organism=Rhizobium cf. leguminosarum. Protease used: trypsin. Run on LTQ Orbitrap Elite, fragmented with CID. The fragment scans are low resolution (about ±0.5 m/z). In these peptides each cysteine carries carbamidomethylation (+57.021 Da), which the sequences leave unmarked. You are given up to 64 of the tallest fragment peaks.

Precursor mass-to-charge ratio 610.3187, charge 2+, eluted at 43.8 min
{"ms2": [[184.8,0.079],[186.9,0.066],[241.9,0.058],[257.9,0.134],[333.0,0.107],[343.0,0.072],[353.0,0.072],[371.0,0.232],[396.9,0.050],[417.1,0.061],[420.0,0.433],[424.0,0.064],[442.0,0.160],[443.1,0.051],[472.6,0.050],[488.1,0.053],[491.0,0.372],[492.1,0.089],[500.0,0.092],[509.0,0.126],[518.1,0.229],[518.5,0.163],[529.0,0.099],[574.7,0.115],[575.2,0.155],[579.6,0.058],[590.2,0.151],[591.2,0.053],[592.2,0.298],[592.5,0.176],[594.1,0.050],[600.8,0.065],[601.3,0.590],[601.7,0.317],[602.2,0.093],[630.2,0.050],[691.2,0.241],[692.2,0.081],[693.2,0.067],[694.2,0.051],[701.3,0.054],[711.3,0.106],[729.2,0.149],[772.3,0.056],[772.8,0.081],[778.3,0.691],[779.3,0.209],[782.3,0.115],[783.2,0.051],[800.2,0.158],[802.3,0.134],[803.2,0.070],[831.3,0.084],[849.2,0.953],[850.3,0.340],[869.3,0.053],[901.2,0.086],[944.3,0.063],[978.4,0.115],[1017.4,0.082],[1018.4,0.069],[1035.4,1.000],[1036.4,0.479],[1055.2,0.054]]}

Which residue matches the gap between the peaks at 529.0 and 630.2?
gap=101.2; residue=threonine (T); residue mass=101.0

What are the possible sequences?
ALGEASTVASWK [0.99]

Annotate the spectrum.
333.0 → y2
420.0 → y3
491.0 → y4
590.2 → y5
691.2 → y6
778.3 → y7
849.2 → y8
978.4 → y9
1035.4 → y10
518.1 → y10^2
574.7 → y11^2
184.8 → b2
241.9 → b3
371.0 → b4
442.0 → b5
529.0 → b6
630.2 → b7
729.2 → b8
800.2 → b9
831.3 → y8-H2O
1017.4 → y10-H2O
353.0 → b4-H2O
424.0 → b5-H2O
711.3 → b8-H2O
869.3 → b10-H2O
1055.2 → b11-H2O
343.0 → a4
701.3 → a8
772.3 → a9
601.3 → precursor-H2O^2
443.1 → b5+i
492.1 → y4+i
591.2 → y5+i
692.2 → y6+i
779.3 → y7+i
850.3 → y8+i
1036.4 → y10+i

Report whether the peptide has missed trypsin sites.
None.